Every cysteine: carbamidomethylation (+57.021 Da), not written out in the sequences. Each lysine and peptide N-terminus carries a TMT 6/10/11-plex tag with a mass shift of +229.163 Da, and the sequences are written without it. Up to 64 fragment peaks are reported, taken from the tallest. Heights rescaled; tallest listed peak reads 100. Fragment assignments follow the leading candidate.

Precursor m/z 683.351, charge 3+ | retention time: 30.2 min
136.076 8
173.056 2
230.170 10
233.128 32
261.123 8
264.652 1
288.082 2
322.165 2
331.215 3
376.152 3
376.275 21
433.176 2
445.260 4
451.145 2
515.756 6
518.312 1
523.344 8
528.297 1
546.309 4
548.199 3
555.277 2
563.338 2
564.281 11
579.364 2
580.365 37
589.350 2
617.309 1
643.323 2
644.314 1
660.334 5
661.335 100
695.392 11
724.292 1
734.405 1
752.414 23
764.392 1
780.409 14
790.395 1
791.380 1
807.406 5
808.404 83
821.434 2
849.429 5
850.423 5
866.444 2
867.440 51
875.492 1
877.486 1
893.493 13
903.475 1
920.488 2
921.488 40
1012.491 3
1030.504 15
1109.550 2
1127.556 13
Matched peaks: Y immonium 136.076, int(N(deam)G) 173.056, whole tag 230.170, int(PY-28) 233.128, int(PY) 261.123, int(N(deam)GD) 288.082, b1 331.215, int(PYN(deam)) 376.152, y1 376.275, b2 445.260, int(YN(deam)GD) 451.145, y7^2 515.756, a3 518.312, y2 523.344, b3-18 528.297, b3 546.309, int(PYN(deam)GD) 548.199, y8-18^2 555.277, y3-17 563.338, y8^2 564.281, y3 580.365, b4-18 643.323, b4-17 644.314, b4 661.335, y4 695.392, y5-18 734.405, y5 752.414, a5 780.409, b5-18 790.395, b5-17 791.380, b5 808.404, y6-18 849.429, y6 867.440, a6 893.493, b6-18 903.475, b6 921.488, y7-18 1012.491, y7 1030.504, y8-18 1109.550, y8 1127.556
Proposed peptide: TNTDFLPYN(deam)GDGFK
Est. probability: 99%
Modifications: deamidation on N9
Theoretical neutral mass: 2047.0304 Da
Explained intensity: 94%
Protein: Oxygen-evolving enhancer protein 2-1, chloroplastic (PSBP1, Q42029)
Species: Arabidopsis thaliana
Observed mass: 2047.031 Da
Residues whose order the peaks leave open: none

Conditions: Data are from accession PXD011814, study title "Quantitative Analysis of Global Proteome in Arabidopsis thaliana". Taxonomy: Arabidopsis thaliana. Recorded for this sample: material: seedling. Digestion of the proteins employed trypsin. Note that the data were acquired on Q Exactive with HCD fragmentation.